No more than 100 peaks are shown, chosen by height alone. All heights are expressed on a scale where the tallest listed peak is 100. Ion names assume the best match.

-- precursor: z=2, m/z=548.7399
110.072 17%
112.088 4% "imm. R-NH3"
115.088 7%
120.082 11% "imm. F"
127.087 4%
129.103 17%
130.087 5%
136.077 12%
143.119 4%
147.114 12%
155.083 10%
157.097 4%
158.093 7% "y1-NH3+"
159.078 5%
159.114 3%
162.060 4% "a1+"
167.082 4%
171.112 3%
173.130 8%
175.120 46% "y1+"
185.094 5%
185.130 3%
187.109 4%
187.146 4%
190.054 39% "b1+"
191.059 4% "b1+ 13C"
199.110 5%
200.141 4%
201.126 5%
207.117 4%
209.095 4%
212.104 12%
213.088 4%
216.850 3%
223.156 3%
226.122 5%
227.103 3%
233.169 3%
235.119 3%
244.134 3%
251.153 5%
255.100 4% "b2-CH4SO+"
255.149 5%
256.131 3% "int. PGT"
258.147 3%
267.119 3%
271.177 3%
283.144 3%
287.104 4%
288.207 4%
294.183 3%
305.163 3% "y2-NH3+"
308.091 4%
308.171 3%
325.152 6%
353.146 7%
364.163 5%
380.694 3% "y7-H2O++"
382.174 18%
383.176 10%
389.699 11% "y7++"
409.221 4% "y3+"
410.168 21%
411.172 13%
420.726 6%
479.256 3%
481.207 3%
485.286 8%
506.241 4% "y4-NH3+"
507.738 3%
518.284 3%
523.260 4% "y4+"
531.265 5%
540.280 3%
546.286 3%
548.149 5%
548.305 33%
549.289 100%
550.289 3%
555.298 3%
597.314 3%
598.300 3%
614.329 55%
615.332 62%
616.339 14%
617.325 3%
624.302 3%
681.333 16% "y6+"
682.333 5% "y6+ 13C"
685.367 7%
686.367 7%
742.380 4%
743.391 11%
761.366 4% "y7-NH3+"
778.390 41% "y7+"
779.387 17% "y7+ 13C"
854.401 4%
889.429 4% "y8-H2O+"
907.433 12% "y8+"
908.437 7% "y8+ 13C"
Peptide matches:
- [Acetyl]-M[Oxidation]EPGTNSFR: 99%
Modified residues: acetylation on the N-terminus and oxidation on M1; Formula: C45H69N13O17S; Error: -0.2 ppm; Matched intensity: 28%; Bond coverage: 6 of 8; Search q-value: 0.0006; Species: Homo sapiens; Measured neutral mass: 1095.465 Da; Residues whose order the peaks leave open: G4-T5, S7-F8

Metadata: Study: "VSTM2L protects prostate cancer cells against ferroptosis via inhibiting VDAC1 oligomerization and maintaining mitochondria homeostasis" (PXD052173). The sample derives from Homo sapiens. Sample details: strain: LNCaP; material: cells; health: prostate cancer; genotype: overexpression of 3xFlag-VSTM2L; treatment: anti-Flag pull-down of VSTM2L; extract: anti-Flag immunoprecipitate, gel bands. Proteolysis was carried out with trypsin. Mass spectrometer: Q Exactive HF. Fragmentation method: HCD.